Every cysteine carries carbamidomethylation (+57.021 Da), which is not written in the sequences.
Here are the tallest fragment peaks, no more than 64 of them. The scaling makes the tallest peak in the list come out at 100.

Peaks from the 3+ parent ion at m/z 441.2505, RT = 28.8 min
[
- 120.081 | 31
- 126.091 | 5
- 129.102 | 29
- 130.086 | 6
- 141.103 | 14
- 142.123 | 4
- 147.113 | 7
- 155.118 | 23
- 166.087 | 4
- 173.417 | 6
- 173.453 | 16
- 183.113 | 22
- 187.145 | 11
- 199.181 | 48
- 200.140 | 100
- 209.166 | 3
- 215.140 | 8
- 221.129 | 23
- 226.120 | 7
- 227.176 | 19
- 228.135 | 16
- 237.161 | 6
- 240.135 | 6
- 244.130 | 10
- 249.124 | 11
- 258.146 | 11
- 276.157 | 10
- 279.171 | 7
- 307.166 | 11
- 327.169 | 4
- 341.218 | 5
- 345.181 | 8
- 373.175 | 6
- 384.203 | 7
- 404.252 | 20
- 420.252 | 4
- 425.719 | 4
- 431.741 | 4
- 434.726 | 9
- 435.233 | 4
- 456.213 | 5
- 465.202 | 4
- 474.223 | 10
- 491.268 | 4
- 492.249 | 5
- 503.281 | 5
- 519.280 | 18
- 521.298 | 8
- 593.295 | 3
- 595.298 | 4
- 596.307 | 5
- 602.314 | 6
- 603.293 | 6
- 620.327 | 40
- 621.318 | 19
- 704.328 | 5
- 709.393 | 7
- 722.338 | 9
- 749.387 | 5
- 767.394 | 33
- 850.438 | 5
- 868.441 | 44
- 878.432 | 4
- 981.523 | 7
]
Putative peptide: NILLTFTDKEK (99%)
Mass error: +0.6 ppm; Matched intensity: 73%; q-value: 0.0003; From protein: ATPase AAA-type core domain-containing protein (HMPREF0397_1131, D5RD46); Location: 329-339; Neutral mass: 1320.730 Da; Order not shown by the fragments: N1-I2
Ions assigned:
| m/z | ion |
|---|---|
| 147.113 | y1 |
| 276.157 | y2 |
| 404.252 | y3 |
| 519.280 | y4 |
| 620.327 | y5 |
| 767.394 | y6 |
| 384.203 | y6 2+ |
| 868.441 | y7 |
| 434.726 | y7 2+ |
| 981.523 | y8 |
| 491.268 | y8 2+ |
| 228.135 | b2 |
| 341.218 | b3 |
| 129.102 | y1-H2O |
| 130.086 | y1-NH3 |
| 258.146 | y2-H2O |
| 602.314 | y5-H2O |
| 603.293 | y5-NH3 |
| 749.387 | y6-H2O |
| 850.438 | y7-H2O |
| 425.719 | y7-H2O 2+ |
| 200.140 | a2 |
| 187.145 | int LT-CO |
| 199.181 | int IL-CO |
| 215.140 | int LT |
| 221.129 | int TF-CO |
| 227.176 | int IL |
| 244.130 | int DK |
| 249.124 | int TF |
| 327.169 | int TDK-H2O |
| 345.181 | int TDK |
| 373.175 | int DKE |
| 465.202 | int TFTD |
| 474.223 | int TDKE |
| 492.249 | int FTDK |
| 120.081 | imm(F) |

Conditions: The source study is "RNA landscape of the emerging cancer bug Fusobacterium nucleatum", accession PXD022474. The material is from Fusobacterium nucleatum subsp. nucleatum ATCC 23726. Sample conditions: strain: ATCC 23726. The digestion used trypsin. How were the spectra acquired? On Orbitrap Fusion, using HCD.